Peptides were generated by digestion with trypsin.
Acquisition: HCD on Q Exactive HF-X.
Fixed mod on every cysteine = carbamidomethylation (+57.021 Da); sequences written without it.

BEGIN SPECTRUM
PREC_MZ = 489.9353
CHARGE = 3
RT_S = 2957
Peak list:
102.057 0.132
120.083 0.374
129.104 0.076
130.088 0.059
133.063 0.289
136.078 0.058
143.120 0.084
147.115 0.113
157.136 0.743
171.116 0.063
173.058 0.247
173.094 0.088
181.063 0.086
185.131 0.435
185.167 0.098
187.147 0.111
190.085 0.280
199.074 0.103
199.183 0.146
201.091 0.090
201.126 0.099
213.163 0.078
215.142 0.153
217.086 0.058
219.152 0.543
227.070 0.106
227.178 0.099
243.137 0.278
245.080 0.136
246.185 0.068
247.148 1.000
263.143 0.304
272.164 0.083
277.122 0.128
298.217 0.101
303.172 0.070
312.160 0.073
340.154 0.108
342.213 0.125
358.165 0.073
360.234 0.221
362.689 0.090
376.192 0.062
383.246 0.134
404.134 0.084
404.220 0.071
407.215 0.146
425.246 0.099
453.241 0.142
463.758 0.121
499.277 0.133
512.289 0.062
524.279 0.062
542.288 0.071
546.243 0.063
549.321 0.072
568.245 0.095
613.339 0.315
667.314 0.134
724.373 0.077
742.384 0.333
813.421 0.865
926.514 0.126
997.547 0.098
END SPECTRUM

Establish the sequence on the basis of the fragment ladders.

The precursor at m/z 489.9353 with charge 3+ has a neutral mass of 1466.784 Da.

The y-ion series, read from the C-terminus, with a start of 19.018 (water plus a proton):
y1 147.115: +128.097 = K
y2 246.185: +99.070 = V
y3 383.246: +137.061 = H
y4 512.289: +129.043 = E
y5 613.339: +101.050 = T
y6 742.384: +129.045 = E
y7 813.421: +71.037 = A
y8 926.514: +113.093 = L/I
y9 997.547: +71.033 = A
Between the last y ion and the whole peptide (MH+): 470.24 = residues left unassigned

Series: b; read from: N-terminus; start: a proton (1.007):
b2 245.080: +244.073 = a gap, perhaps D + E, or M(+15.99) + P
b3 358.165: +113.085 = L/I
b5 542.288: +184.123 = a gap, perhaps A + L/I

The complement of y 997.547 lies 113.09 from b 358.165: L/I

Together the steps give [gap 244.073]LLALAETEHVK, with each open stretch written as its mass. Read L as L or I.

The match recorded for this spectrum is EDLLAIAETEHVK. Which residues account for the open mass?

The gap of 244.073 is ED, calculated 244.070.
Peptide mass: 1466.762 Da (calculated).

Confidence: 0.99
Marked peaks: 147.115 -> y1, 246.185 -> y2, 383.246 -> y3, 512.289 -> y4, 613.339 -> y5, 742.384 -> y6, 813.421 -> y7, 407.215 -> y7^2+, 926.514 -> y8, 463.758 -> y8^2+, 997.547 -> y9, 499.277 -> y9^2+, 245.080 -> b2, 358.165 -> b3, 542.288 -> b5, 129.104 -> y1-18, 130.088 -> y1-17, 724.373 -> y6-18, 362.689 -> y6-18^2+, 227.070 -> b2-18, 340.154 -> b3-18, 453.241 -> b4-18, 524.279 -> b5-18, 102.057 -> a1, 217.086 -> a2, 298.217 -> internal-LLA